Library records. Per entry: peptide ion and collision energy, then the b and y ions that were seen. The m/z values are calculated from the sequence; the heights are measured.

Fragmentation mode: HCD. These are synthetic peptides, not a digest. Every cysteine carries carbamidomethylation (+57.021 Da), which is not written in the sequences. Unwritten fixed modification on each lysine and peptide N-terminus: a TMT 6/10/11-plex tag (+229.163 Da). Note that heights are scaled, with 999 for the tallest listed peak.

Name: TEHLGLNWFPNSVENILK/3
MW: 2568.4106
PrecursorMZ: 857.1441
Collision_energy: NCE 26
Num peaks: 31
376.276 282 y1
384.216 43 b5++
440.758 65 b6++
489.360 630 y2
497.780 565 b7++
590.819 999 b8++
597.319 65 b3
602.444 109 y3
621.866 739 y9++
664.353 869 b9++
695.401 195 y10++
710.403 65 b4
712.880 43 b10++
716.487 261 y4
767.425 43 b5
769.901 109 b11++
813.417 130 b12++
845.529 391 y5
862.952 87 b13++
880.509 109 b6
927.473 130 b14++
944.598 130 y6
984.494 130 b15++
994.552 109 b7
1031.630 109 y7
1041.036 130 b16++
1145.673 65 y8
1180.631 87 b8
1242.725 652 y9
1327.700 261 b9
1389.794 65 y10

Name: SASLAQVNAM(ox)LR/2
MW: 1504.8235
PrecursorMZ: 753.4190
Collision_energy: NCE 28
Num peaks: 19
175.119 961 y1
288.203 264 y2
317.202 999 b1
388.239 867 b2
475.271 886 b3
506.276 113 y4
588.355 999 b4
620.318 189 y5
659.393 905 b5
719.387 264 y6
787.451 848 b6
847.445 226 y7
886.520 584 b7
918.483 302 y8
1000.562 283 b8
1031.567 132 y9
1071.600 245 b9
1118.599 207 y10
1218.635 94 b10

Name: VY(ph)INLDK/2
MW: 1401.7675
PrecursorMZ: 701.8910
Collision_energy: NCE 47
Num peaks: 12
329.239 969 b1
376.276 999 y1
491.303 230 y2
572.268 569 b2
604.387 140 y3
685.352 100 b3
718.430 130 y4
799.395 220 b4
831.514 50 y5
912.479 30 b5
1027.506 60 b6
1074.543 20 y6

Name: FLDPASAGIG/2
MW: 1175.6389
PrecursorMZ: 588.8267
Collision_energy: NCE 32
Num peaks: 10
189.123 60 y2
246.145 20 y3
377.239 30 b1
490.323 50 b2
605.350 579 b3
702.402 40 b4
773.440 280 b5
860.472 150 b6
931.509 130 b7
988.530 999 b8

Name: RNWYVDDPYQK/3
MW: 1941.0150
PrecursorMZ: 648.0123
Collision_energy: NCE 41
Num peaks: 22
193.639 90 b1++
250.661 300 b2++
343.700 200 b3++
376.276 999 y1
386.271 170 b1
425.232 370 b4++
474.766 110 b5++
500.314 120 b2
504.334 789 y2
532.280 709 b6++
589.793 639 b7++
638.320 60 b8++
667.398 450 y3
686.394 120 b3
764.450 719 y4
849.457 180 b4
879.477 30 y5
948.525 50 b5
994.504 40 y6
1063.552 210 b6
1093.573 30 y7
1178.579 290 b7